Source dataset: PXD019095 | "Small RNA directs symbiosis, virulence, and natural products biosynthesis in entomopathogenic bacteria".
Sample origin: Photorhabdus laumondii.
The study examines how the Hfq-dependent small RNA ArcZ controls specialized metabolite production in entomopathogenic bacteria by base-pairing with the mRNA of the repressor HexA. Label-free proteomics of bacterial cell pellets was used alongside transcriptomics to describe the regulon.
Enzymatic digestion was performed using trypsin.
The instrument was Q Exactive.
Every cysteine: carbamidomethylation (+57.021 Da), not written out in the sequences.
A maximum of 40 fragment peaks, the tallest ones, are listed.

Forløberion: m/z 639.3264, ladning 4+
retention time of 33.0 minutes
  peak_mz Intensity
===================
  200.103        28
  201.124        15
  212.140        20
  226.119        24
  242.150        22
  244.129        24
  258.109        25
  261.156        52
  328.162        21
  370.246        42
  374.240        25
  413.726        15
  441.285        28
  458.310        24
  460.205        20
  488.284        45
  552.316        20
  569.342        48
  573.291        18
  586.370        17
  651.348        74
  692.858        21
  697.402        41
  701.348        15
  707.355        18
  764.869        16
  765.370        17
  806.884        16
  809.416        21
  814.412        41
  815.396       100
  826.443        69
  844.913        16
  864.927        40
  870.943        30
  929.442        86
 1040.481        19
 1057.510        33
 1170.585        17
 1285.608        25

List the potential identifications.
KIQAQQEVTDKDLQDYYNLNK
P(correct): 99%

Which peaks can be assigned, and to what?
261.156 = y2+; 374.240 = y3+; 488.284 = y4+; 651.348 = y5+; 814.412 = y6+; 929.442 = y7+; 1170.585 = y9+; 1285.608 = y10+; 707.355 = y11++; 764.869 = y12++; 815.396 = y13++; 864.927 = y14++; 370.246 = b3+; 441.285 = b4+; 569.342 = b5+; 697.402 = b6+; 826.443 = b7+; 413.726 = b7++; 692.858 = b12++; 870.943 = b15++; 244.129 = y2-NH3+; 806.884 = y13-NH3++; 212.140 = b4-H2O++; 552.316 = b5-NH3+; 200.103 = internal-QA; 201.124 = internal-VT; 242.150 = internal-IQ; 258.109 = internal-QE; 328.162 = internal-QAQ; 460.205 = internal-TDKD; 765.370 = y12++ iso1

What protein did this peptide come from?
Periplasmic chaperone PpiD (ppiD, A0A6L9JNT7), residues 202 to 222.

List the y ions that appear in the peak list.
y2, y3, y4, y5, y6, y7, y9, y10, y11, y12, y13 and y14.

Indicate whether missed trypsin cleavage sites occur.
2 in total, after K1 and K11.

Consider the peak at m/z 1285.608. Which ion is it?
Identity of m/z 1285.608: y10+ - the last 10 residues (DLQDYYNLNK), charge 1+.